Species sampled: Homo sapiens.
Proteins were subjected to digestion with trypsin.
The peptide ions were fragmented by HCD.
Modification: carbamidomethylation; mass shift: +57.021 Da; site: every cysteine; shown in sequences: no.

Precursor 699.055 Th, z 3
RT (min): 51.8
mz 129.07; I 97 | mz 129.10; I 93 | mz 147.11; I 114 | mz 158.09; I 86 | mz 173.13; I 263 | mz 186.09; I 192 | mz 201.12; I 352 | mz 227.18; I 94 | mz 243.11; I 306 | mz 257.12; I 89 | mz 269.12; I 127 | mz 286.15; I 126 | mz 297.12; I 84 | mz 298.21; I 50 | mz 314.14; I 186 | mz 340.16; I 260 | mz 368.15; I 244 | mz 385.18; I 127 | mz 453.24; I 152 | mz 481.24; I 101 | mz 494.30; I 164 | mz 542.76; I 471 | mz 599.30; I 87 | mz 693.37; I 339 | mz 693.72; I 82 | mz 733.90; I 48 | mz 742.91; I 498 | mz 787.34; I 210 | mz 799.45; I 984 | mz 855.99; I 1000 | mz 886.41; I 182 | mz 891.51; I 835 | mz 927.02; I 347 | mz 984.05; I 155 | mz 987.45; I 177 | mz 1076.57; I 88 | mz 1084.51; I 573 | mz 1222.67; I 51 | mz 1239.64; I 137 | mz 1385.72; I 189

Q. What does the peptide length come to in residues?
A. The peptide has 19 residues.

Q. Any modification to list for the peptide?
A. No modification to report.

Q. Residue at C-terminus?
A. Lysine, written K.

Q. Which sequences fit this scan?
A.
  GANAALLVYDITRKDSFLK (99%)

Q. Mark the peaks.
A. b(2) 129.07 | y(1)-18 129.10 | y(1) 147.11 | AN-28 internal 158.09 | AN internal 186.09 | LL internal 227.18 | b(3) 243.11 | ANA internal 257.12 | a(4) 286.15 | b(4)-17 297.12 | ALL internal 298.21 | b(4) 314.14 | b(5)-17 368.15 | b(5) 385.18 | b(6)-17 481.24 | y(4) 494.30 | y(11)^2+ 693.37 | y(12)-18^2+ 733.90 | y(12)^2+ 742.91 | y(13)^2+ 799.45 | y(14)^2+ 855.99 | y(15)^2+ 891.51 | y(16)^2+ 927.02 | y(17)^2+ 984.05 | y(10) 1222.67 | y(11) 1385.72

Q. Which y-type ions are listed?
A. y1, y4, y10, y11, y12, y13, y14, y15, y16 and y17.

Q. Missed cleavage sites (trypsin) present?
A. 2 missed: after R13 and K14.

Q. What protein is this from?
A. Ras-related protein Rab-17 (RAB17, Q9H0T7), residues 90 to 108.